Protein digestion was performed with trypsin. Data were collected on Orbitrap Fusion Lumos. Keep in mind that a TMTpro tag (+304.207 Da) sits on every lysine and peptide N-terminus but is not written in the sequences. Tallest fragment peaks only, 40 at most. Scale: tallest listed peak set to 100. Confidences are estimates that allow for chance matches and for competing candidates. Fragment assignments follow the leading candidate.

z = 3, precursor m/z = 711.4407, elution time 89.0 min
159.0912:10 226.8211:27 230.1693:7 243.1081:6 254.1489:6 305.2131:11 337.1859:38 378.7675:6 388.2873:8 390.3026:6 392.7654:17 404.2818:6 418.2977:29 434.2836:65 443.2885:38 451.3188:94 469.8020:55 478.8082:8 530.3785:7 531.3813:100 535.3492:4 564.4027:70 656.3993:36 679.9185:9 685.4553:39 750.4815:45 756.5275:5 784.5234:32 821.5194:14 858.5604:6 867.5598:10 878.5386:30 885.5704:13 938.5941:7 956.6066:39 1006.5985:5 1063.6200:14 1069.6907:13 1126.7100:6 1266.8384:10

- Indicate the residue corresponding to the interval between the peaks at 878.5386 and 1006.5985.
  Subtraction gives 128.0599, which matches the residue mass of glutamine (Q) (128.0586).

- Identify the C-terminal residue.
  K, lysine.

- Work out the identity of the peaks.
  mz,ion
159.0912,imm. W
243.1081,internal-GQG
254.1489,internal-PGV
305.2131,intact tag
390.3026,a1
418.2977,b1
451.3188,y1
531.3813,b2
564.4027,y2
685.4553,b4
750.4815,y3
756.5275,a5
784.5234,b5
821.5194,y4
867.5598,b6-H2O
878.5386,y5
885.5704,b6
938.5941,b7-H2O
956.6066,b7
1006.5985,y6
1063.6200,y7
1069.6907,b8
1126.7100,b9

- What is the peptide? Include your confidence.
  ILPGVTAIGQGAWLK
Match confidence: very strong
Could also be: nothing close

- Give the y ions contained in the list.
  y1, y2, y3, y4, y5, y6 and y7.

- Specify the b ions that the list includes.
  b1, b2, b4, b5, b6, b7, b8 and b9.

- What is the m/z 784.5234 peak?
  It is b5 at m/z 784.5234: the first 5 residues (ILPGV), charge 1+.